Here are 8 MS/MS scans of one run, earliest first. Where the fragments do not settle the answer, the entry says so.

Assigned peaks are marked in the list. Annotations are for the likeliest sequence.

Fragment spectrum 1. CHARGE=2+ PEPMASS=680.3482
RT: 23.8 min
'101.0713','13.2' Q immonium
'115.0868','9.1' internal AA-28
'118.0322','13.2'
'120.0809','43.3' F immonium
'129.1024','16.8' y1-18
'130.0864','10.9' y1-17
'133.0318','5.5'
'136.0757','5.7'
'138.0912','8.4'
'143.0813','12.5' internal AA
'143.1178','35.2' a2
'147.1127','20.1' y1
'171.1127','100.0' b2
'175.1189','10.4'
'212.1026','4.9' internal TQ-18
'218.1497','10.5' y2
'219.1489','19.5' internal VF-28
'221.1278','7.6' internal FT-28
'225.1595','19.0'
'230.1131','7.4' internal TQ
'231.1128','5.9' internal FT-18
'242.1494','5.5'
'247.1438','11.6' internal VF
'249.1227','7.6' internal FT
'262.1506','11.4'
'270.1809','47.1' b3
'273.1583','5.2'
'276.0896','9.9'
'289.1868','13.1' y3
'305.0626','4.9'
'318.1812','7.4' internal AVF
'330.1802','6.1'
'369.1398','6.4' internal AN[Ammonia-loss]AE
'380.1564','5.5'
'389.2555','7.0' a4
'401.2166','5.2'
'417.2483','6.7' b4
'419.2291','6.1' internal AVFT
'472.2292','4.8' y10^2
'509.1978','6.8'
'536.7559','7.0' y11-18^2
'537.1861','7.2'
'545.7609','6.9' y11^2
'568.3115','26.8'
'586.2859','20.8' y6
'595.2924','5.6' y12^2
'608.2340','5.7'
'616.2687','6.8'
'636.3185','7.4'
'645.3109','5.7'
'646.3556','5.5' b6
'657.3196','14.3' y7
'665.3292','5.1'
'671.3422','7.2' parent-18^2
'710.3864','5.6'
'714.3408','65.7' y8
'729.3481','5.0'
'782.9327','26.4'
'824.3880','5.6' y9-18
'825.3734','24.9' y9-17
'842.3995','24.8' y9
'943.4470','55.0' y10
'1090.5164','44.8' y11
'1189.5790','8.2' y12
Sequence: VAVFTQGAN[Ammonia-loss]AEAAK
Certainty: 70%
Other contenders: none found

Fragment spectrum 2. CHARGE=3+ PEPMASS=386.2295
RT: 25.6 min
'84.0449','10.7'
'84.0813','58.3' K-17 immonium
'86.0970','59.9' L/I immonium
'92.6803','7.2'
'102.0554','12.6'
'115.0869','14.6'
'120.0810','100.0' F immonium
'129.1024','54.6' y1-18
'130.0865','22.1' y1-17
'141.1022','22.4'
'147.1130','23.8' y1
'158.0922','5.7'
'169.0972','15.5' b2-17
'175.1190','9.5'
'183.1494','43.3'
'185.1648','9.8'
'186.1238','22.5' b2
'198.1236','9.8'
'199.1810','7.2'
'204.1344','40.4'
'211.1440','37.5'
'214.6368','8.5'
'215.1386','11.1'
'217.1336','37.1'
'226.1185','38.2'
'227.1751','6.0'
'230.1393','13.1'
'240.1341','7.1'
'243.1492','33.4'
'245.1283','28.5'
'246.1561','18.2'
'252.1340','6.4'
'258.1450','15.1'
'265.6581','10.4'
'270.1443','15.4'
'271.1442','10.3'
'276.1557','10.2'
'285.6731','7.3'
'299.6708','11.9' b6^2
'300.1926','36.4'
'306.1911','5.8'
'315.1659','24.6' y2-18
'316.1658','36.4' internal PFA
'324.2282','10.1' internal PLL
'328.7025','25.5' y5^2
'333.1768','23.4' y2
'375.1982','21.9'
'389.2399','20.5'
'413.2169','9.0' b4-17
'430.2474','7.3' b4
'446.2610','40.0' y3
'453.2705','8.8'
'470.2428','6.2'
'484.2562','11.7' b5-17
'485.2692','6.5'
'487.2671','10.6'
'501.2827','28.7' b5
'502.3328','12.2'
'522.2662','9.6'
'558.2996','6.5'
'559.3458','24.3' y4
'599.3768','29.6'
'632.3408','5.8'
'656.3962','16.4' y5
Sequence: GKPFAPLLE[Carbamidomethyl]K
Certainty: 75%
Other contenders: none found

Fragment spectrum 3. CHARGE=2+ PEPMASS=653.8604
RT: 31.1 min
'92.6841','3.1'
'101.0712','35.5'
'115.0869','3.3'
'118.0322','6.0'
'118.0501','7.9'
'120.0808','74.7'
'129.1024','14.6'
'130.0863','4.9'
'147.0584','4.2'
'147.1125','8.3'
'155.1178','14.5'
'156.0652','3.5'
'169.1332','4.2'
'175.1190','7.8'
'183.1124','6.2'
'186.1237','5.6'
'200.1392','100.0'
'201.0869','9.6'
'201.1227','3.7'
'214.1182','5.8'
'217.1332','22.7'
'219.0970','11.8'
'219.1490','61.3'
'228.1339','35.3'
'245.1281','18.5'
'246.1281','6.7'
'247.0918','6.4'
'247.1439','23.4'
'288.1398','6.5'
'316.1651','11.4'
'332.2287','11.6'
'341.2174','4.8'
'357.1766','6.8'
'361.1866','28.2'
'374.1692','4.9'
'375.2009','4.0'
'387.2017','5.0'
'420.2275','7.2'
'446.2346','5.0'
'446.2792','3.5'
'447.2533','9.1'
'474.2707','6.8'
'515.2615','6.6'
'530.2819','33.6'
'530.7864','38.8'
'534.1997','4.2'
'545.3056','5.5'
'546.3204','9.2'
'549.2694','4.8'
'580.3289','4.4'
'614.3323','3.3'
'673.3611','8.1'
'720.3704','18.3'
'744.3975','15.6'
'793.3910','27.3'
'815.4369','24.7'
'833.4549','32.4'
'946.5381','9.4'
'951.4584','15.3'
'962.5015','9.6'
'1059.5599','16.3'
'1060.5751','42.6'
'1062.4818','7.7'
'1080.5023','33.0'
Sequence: not identified

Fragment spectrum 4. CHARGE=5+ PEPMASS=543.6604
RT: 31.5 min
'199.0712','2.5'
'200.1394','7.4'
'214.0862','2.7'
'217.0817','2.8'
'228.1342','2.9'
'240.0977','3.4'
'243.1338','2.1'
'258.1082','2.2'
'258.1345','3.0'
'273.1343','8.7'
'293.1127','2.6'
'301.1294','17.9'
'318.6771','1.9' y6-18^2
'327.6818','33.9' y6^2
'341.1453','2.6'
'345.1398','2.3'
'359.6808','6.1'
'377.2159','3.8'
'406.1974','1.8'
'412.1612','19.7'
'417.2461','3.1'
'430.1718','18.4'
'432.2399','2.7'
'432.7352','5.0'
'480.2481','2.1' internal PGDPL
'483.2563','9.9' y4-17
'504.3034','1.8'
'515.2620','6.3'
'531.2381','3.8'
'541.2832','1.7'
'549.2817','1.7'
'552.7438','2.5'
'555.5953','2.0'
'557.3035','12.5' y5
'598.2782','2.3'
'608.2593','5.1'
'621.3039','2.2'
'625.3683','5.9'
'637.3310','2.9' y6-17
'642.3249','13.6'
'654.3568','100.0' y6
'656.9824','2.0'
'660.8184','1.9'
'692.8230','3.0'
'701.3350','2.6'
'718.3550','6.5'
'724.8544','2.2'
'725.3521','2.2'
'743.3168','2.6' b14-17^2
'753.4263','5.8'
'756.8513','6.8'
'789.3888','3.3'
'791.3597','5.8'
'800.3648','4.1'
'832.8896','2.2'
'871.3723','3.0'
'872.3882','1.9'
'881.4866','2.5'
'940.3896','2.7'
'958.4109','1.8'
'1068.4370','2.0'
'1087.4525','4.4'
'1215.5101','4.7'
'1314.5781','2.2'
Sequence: M[Oxidation]ATPHINAEMGDFADVVLMPGDPLR isolated at M+1
Certainty: 10%
Other contenders: MATPHINAEMGDFADVVLM[Oxidation]PGDPLR isolated at M+1 (10%); MATPHINAEM[Oxidation]GDFADVVLMPGDPLR isolated at M+1 (10%); MATPHIN[Deamidated]AEMGDFADVVLM[Oxidation]PGDPLR (5%)

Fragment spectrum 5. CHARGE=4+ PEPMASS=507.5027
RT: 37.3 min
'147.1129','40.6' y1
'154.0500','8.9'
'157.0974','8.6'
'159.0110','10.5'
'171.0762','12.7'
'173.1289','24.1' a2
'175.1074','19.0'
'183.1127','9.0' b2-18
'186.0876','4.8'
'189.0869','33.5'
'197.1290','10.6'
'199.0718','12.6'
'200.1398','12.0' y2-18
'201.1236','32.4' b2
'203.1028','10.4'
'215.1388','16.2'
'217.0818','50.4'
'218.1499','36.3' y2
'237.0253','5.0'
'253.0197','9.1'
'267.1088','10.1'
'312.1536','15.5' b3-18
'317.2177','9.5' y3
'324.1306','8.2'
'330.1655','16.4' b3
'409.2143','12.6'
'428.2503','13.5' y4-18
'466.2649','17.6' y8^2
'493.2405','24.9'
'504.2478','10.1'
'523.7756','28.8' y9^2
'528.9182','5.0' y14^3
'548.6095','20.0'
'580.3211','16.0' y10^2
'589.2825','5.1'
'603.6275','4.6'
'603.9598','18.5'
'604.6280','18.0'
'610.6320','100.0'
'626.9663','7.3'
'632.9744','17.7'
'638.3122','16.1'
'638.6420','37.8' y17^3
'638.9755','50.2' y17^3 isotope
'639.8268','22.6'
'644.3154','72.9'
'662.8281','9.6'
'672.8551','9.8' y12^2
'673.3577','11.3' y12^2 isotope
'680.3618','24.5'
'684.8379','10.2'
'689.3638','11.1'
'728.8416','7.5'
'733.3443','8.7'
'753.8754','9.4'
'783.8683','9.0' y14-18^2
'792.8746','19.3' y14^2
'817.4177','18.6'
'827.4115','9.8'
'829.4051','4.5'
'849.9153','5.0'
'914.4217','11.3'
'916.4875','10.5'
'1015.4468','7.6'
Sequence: ISELSEGQIDTLRDEVAK with an aluminium ion in place of three protons (+23.958 Da) (unlocalised)
Certainty: 90%
Other contenders: none found

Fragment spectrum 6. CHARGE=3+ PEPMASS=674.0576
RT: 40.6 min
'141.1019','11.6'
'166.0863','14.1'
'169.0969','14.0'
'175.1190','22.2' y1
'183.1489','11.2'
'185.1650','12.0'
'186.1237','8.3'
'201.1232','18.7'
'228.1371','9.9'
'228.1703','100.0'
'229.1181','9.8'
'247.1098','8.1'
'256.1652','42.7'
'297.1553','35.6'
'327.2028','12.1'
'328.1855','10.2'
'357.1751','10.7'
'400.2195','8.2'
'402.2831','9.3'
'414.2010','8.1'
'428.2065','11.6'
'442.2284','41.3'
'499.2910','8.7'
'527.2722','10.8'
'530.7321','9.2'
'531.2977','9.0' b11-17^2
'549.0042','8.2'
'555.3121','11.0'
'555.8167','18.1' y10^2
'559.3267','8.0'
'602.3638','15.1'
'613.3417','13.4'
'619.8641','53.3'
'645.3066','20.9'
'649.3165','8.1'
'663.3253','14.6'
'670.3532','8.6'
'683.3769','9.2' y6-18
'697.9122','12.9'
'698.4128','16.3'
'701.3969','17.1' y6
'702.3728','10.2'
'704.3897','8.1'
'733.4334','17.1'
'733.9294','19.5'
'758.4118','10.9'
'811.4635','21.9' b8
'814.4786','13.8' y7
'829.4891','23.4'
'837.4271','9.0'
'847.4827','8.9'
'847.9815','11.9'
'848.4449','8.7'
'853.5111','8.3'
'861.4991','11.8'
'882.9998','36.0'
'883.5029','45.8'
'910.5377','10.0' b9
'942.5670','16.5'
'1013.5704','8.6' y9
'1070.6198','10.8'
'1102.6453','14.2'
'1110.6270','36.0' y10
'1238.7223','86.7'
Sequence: K[Carbamidomethyl]VVADIAGVPAQINIAEVR
Certainty: 30%
Other contenders: [Carbamidomethyl]-KVVADIAGVPAQINIAEVR (10%)
The doubt is over which residue is modified.

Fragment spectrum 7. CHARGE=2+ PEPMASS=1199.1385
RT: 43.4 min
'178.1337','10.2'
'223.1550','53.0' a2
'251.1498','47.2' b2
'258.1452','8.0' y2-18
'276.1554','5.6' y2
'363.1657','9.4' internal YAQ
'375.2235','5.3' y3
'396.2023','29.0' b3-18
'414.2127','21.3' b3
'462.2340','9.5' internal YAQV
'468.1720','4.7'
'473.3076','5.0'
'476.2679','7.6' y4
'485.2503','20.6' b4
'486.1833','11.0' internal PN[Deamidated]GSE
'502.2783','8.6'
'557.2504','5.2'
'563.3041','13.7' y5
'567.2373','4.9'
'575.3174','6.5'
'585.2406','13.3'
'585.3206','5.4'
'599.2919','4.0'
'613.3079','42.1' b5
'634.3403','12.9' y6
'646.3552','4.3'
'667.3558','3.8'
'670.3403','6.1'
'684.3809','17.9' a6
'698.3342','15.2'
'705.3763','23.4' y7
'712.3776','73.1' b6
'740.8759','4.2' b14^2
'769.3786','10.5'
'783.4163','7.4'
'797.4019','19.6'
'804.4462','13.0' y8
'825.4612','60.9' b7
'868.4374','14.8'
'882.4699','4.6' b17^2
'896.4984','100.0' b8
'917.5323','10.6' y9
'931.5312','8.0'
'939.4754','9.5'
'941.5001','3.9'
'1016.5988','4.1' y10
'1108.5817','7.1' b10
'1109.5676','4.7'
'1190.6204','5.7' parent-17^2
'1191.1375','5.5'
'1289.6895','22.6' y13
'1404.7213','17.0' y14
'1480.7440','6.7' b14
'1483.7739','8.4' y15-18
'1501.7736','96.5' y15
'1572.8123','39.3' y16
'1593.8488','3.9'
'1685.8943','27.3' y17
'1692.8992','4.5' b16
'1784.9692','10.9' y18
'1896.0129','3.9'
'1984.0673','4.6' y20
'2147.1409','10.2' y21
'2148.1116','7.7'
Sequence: HIYAQVIAPN[Deamidated]GSEVLVAASTVEK
Certainty: 99%
Other contenders: none found
Formula: C107H173N27O35

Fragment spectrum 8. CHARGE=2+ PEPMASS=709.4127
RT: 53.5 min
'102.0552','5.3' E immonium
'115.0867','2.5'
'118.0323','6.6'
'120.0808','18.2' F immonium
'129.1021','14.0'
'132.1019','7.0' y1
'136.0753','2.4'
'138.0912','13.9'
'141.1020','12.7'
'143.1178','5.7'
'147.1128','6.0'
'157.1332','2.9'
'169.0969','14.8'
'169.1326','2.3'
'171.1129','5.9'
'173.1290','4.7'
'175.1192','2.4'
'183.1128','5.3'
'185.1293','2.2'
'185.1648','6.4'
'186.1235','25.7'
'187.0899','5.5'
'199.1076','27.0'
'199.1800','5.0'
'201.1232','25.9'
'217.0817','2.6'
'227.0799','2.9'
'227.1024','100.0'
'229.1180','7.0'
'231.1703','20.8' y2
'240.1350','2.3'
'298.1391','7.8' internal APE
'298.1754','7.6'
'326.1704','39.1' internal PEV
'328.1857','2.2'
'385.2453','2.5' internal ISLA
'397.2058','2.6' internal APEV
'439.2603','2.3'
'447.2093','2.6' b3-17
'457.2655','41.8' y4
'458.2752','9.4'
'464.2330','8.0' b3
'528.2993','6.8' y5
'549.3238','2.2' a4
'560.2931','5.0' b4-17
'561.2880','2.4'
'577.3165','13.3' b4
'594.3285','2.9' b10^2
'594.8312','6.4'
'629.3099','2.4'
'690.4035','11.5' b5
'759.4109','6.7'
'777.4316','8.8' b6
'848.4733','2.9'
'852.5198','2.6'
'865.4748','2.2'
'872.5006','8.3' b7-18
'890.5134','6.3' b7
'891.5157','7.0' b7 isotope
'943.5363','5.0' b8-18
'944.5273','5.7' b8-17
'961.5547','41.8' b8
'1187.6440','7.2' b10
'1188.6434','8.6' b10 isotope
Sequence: [Carbamidomethyl]-FMKIISLAPEVL
Certainty: 50%
Other contenders: FMK[Carbamidomethyl]IISLAPEVL (15%); FM[Carbamidomethyl]KIISLAPEVL (5%)
The doubt is over which residue is modified.

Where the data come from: Conditions of this sample: method: data-dependent acquisition. The proteins underwent trypsin digestion. Spectra were acquired by HCD fragmentation.